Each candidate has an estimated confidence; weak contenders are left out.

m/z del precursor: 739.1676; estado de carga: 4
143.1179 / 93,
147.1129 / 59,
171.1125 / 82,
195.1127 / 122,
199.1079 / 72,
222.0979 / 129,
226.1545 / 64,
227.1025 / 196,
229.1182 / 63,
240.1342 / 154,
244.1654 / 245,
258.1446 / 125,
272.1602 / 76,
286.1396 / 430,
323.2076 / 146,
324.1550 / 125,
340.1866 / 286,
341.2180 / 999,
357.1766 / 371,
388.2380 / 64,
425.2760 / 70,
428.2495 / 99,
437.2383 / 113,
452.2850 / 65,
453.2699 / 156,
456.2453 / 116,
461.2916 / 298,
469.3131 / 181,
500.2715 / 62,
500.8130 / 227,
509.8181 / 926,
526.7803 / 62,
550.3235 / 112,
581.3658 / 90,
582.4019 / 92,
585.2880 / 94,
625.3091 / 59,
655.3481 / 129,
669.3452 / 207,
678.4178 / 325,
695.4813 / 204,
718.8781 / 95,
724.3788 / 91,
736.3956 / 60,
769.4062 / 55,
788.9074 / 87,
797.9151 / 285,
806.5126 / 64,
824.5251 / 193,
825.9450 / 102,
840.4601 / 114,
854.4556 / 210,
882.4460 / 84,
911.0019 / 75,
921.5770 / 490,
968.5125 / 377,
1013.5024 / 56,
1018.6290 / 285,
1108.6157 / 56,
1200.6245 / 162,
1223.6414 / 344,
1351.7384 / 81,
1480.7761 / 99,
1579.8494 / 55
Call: DGIAVEKPIYNHVTGLLDPPELIKPPK (confident)
PTMs: none | Molecular formula: C137H221N33O39 | Calculated monoisotopic mass: 2952.6324 Da | Mass error: +3.0 ppm | Share of listed intensity explained: 84% | Backbone bonds with an ion: 20 of 26 | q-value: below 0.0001 | From protein: Phosphoribulokinase (KK1_000611, A0A151SI13) | Protein positions: 154-180 | Neutral mass: 2952.641 Da
Identified fragments:
y(1)	147.11
y(2)	244.17
y(3)	341.22
y(3)++	171.11
y(4)	469.31
y(5)	582.40
y(6)	695.48
y(7)	824.53
y(8)	921.58
y(8)++	461.29
y(9)	1018.63
y(9)++	509.82
b(3)	286.14
b(4)	357.18
b(5)	456.25
b(6)	585.29
b(11)	1200.62
b(12)++	669.35
b(13)++	718.88
b(14)++	769.41
b(15)++	797.92
b(16)++	854.46
b(17)++	911.00
b(18)++	968.51
y(2)-H2O	226.15
y(3)-H2O	323.21
y(4)-NH3	452.29
y(7)-H2O	806.51
y(9)-H2O++	500.81
b(15)-H2O++	788.91
a(3)	258.14
a(5)	428.25
internal-PP	195.11
internal-PE-CO	199.11
internal-PE	227.10
internal-VE	229.12
internal-TGL	272.16
internal-PPE	324.16
internal-PEL	340.19
internal-PPEL	437.24
internal-PELI	453.27
internal-PPELI	550.32
internal-PELIK	581.37
internal-PIYNH	625.31
internal-PPELIK	678.42
internal-PIYNHV	724.38

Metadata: Sample from Cajanus cajan. Conditions of this sample: material: leaf. Cleavage enzyme: trypsin. Mass spectrometer used: Q Exactive HF.